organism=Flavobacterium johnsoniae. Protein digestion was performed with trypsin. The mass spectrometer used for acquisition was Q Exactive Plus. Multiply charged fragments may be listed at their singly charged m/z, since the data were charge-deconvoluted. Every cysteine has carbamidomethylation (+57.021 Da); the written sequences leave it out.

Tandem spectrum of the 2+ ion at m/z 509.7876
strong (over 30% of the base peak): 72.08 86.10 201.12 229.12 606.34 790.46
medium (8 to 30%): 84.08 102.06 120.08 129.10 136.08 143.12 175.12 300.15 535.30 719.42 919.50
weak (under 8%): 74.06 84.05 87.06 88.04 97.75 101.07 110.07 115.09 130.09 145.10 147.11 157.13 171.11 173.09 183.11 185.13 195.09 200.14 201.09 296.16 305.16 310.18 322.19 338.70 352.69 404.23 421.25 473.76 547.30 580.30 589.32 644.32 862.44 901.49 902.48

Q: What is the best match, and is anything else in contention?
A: VEALANVFR (99%)

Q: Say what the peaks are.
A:
- imm(V), 72.08
- imm(E-H2O), 84.05
- imm(L/I), 86.10
- imm(N), 87.06
- imm(E), 102.06
- imm(F), 120.08
- int(AL-CO), 157.13
- int(EA-CO), 173.09
- y1, 175.12
- int(AL), 185.13
- int(EA), 201.09
- a2, 201.12
- b2, 229.12
- b3, 300.15
- y2-NH3, 305.16
- y2, 322.19
- y3-NH3, 404.23
- y3, 421.25
- y4, 535.30
- y5, 606.34
- y6, 719.42
- y7, 790.46
- y8-H2O, 901.49
- y8-NH3, 902.48
- y8, 919.50

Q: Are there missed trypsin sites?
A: No missed sites.

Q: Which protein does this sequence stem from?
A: Xylan alpha-1,2-glucuronidase (BKM63_11135, A0A1J7CRA8), residues 240 to 248; it is shared, with other genes numbering 1.

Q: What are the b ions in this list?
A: b2 and b3.

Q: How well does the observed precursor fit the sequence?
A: That is an error of -0.1 ppm, since the calculated m/z is 509.7876.